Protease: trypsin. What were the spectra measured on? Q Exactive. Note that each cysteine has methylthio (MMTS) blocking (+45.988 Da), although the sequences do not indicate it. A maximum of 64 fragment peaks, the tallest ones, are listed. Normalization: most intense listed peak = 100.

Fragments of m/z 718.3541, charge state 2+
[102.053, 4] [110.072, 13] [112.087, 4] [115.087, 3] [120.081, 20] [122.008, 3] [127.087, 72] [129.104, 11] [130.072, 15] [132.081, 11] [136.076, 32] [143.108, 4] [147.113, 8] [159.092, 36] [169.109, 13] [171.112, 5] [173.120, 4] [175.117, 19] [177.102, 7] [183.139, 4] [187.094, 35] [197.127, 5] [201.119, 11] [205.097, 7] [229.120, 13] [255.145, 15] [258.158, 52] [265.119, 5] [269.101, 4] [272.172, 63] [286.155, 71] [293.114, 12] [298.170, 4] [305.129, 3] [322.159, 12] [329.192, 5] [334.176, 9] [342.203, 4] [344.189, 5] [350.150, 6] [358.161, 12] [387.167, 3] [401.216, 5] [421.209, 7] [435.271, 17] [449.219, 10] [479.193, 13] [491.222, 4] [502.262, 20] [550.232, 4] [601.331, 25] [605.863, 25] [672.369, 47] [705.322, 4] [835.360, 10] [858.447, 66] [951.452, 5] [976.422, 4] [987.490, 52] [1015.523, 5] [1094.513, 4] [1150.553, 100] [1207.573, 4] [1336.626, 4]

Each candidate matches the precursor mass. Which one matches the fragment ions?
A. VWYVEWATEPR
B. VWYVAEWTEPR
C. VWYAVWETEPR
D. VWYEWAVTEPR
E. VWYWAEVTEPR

It's D: VWYEWAVTEPR.

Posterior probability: 0.99
Peak identities:
1150.55	y9
286.16	b2
858.45	y7
272.17	y2
987.49	y8
258.16	a2
672.37	y6
159.09	W immonium
136.08	Y immonium
601.33	y5
502.26	y4
175.12	y1
255.15	y2-NH3
479.19	internal WYE
293.11	internal YE
449.22	b3
350.15	internal WY
401.22	y3
265.12	internal YE-CO
171.11	internal AV
550.23	internal YEWA
1336.63	y10
112.09	R-NH3 immonium
387.17	internal EWA